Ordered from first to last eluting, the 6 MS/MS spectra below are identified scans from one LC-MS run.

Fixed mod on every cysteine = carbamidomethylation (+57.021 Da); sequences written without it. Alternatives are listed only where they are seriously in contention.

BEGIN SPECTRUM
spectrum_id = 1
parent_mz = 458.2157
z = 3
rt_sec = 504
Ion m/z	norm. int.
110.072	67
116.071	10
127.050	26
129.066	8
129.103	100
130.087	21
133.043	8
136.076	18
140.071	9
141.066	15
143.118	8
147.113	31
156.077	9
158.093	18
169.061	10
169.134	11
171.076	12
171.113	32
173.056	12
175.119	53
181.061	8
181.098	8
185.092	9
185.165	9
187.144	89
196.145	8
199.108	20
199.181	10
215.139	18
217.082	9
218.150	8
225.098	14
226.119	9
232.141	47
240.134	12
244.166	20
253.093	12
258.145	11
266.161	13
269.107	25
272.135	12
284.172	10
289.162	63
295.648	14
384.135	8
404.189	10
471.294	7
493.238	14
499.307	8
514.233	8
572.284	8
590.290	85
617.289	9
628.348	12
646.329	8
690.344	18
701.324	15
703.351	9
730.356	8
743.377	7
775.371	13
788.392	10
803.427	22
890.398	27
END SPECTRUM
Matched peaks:
- y1+, 175.119
- y2+, 289.162
- y3+, 404.189
- y5+, 646.329
- y6+, 775.371
- y7+, 890.398
- y8++, 514.233
- b2+, 215.139
- y1-NH3+, 158.093
- y2-NH3+, 272.135
- a2+, 187.144
- internal MHD, 384.135
- imm. H, 110.072
Proposed peptides: {"TIMHDENKDNR": "near certain"}
Species: Mus musculus
Neutral mass: 1371.625 Da

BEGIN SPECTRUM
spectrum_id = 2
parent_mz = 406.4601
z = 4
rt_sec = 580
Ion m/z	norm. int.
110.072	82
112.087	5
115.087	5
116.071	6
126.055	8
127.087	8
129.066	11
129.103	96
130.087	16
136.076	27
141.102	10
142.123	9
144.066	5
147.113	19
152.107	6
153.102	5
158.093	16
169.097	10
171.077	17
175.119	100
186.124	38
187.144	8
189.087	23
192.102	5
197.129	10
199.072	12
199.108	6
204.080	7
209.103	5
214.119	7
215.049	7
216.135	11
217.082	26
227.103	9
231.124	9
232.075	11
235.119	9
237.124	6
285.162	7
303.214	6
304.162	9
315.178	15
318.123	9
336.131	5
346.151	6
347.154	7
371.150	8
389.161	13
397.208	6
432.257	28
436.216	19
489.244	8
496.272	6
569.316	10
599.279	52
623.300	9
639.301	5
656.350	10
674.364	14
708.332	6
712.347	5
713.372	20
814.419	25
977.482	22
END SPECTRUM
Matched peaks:
- y1+, 175.119
- y2+, 304.162
- y3+, 432.257
- y4+, 569.316
- y4++, 285.162
- y5+, 656.350
- y6+, 713.372
- y7+, 814.419
- y8+, 977.482
- y8++, 489.244
- y1-NH3+, 158.093
- b2-H2O+, 197.129
- a2+, 187.144
- imm. H, 110.072
- imm. R-NH3, 112.087
- imm. Y, 136.076
Proposed peptides: {"LTDTSKYTGSHKER": "near certain"}
Species: Mus musculus
Neutral mass: 1621.811 Da

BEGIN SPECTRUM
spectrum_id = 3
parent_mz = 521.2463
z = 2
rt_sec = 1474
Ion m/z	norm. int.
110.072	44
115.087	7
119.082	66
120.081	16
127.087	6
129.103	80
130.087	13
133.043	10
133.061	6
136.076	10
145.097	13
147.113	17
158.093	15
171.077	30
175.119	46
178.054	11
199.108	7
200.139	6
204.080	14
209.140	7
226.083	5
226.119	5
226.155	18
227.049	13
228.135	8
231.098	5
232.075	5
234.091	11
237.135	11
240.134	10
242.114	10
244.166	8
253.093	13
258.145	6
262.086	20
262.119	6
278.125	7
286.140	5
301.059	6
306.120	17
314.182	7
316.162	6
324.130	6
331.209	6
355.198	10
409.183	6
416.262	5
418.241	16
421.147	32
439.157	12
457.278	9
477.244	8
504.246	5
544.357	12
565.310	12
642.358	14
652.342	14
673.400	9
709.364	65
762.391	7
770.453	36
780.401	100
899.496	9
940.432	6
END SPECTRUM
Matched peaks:
- y1+, 175.119
- y3+, 331.209
- y4+, 418.241
- y5+, 565.310
- y6+, 652.342
- y7+, 709.364
- y8+, 780.401
- y9+, 940.432
- b2+, 262.086
- y1-NH3+, 158.093
- y3-NH3+, 314.182
- y8-H2O+, 762.391
- a2+, 234.091
- imm. F, 120.081
- imm. C(cam), 133.043
Proposed peptides: {"TCAGSFSGVR": "near certain"}
Species: Mus musculus
Neutral mass: 1040.478 Da

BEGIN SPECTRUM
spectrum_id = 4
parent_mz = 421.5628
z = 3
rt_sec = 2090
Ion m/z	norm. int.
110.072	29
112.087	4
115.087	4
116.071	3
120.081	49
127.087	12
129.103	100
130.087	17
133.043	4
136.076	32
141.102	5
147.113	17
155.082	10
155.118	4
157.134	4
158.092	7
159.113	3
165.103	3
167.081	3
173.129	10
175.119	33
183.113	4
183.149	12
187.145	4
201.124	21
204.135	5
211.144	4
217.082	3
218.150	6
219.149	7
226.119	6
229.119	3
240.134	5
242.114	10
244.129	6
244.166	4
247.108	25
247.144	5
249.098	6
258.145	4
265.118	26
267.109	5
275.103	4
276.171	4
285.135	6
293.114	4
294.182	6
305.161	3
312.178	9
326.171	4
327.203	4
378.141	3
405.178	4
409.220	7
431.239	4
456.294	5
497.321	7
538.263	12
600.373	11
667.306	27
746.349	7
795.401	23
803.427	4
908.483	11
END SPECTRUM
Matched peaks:
- y1+, 175.119
- y3+, 409.220
- y4+, 538.263
- y5+, 667.306
- y6+, 795.401
- y7+, 908.483
- b2+, 201.124
- b3+, 258.145
- y1-NH3+, 158.092
- b2-H2O+, 183.113
- b3-H2O+, 240.134
- a2+, 173.129
- internal SGP, 242.114
- imm. R-NH3, 112.087
- imm. Y, 136.076
Proposed peptides: {"LSGPLKEEYAR": "near certain"}
Species: Mus musculus
Neutral mass: 1261.667 Da

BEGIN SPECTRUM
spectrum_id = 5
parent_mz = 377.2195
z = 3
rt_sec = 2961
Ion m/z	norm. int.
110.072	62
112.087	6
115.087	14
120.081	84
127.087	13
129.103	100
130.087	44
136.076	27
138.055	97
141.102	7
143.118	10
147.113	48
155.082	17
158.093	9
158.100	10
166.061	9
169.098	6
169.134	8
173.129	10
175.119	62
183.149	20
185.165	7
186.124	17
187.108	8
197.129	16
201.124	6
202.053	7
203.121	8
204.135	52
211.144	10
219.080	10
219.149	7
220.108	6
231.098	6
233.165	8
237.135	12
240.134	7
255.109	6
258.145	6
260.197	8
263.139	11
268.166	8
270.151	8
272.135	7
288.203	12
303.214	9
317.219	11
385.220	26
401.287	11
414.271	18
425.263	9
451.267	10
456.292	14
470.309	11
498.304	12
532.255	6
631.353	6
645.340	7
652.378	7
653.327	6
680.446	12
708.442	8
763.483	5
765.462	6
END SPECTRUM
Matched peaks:
- y1+, 147.113
- y2+, 204.135
- y3+, 317.219
- y4+, 414.271
- y8++, 456.292
- b2+, 219.080
- y1-H2O+, 129.103
- y1-NH3+, 130.087
- y2-H2O+, 186.124
- y2-NH3+, 187.108
- b2-CH4SO+, 155.082
- b3-CH4SO+, 268.166
- b6-CH4SO+, 652.378
- imm. R-NH3, 112.087
Proposed peptides: {"AM(+15.99)LDRIPLGK": "near certain"}
Species: Mus musculus
Neutral mass: 1128.637 Da

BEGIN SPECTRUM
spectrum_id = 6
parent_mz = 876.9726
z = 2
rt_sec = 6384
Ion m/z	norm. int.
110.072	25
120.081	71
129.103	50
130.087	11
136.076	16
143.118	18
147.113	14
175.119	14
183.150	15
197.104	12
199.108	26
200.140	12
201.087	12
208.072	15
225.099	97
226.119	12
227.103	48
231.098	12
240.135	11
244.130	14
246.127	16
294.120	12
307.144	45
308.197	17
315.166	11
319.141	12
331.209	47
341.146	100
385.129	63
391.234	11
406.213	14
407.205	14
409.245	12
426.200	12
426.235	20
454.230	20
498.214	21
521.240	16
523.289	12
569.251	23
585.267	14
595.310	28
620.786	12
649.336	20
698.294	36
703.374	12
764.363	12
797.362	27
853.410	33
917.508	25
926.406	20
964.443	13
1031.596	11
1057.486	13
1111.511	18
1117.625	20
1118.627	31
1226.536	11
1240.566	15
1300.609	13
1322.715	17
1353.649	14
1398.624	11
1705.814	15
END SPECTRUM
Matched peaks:
- y1+, 175.119
- y3+, 331.209
- y6+, 703.374
- y8+, 917.508
- y10+, 1117.625
- a2+, 143.118
- imm. F, 120.081
Proposed peptides: {"GIFNGFSITLKEDGVR": "very likely"}
Species: Mus musculus
Neutral mass: 1751.931 Da

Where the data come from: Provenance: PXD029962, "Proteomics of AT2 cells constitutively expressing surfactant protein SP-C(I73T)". Sample origin: Mus musculus. Sample details: strain: C57BL/6J; material: isolated lung alveolar type 2 cells; genotype: Sftpc I73T knock-in with Emc3 deletion in AT2 cells (I73T/CreERT;Emc3 flox/flox). Protein digestion was performed with trypsin. Instrument: Q Exactive HF, HCD.